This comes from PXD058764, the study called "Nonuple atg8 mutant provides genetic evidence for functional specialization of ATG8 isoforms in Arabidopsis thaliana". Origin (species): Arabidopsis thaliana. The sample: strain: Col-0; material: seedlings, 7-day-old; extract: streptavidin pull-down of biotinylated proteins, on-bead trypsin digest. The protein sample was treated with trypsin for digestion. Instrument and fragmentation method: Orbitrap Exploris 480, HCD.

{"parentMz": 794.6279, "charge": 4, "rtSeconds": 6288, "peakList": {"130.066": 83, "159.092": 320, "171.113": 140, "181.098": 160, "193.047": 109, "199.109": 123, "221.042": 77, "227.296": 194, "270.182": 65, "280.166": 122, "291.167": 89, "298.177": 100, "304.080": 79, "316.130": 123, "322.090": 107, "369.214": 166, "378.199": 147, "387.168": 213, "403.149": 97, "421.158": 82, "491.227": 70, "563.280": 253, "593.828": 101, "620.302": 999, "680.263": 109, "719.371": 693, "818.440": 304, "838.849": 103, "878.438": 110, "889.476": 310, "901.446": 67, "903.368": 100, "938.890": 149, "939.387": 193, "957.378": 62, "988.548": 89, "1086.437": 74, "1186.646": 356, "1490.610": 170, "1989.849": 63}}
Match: AC[Methylthio]TVLGDHGGEGM[Oxidation]SLWEALPTVAVVGGQSSGK
Probability: 0.99
Mods: methylthio (MMTS) blocking on C2 and oxidation on M13; Mass error: +1.3 ppm; Share of listed intensity explained: 92%; Bond coverage: 17 of 31; Protein: Phragmoplastin DRP1C (DRP1C, Q8LF21); Residues: 17-48; Protein's organism: Arabidopsis thaliana; Residues whose order the peaks leave open: A1-C2, L5-E11, G12-L15, P20-T21, G27-Q28, S30-K32
Ion assignments: 291.17 (y3+), 378.20 (y4+), 563.28 (y6+), 620.30 (y7+), 719.37 (y8+), 818.44 (y9+), 889.48 (y10+), 988.55 (y11+), 1186.65 (y13+), 593.83 (y13++), 221.04 (b2+), 322.09 (b3+), 421.16 (b4+), 1086.44 (b11+), 1490.61 (b15+), 838.85 (b16++), 903.37 (b17++), 938.89 (b18++), 1989.85 (b19+), 304.08 (b3-H2O+), 403.15 (b4-H2O+), 939.39 (b10-H2O+), 680.26 (b14-H2O++), 193.05 (a2+), 171.11 (LG internal), 181.10 (PT-H2O internal), 199.11 (PT internal), 270.18 (VLG internal), 280.17 (PTV-H2O internal), 298.18 (PTV internal), 316.13 (WE internal), 369.21 (PTVA internal), 387.17 (WEA internal), 159.09 (imm W)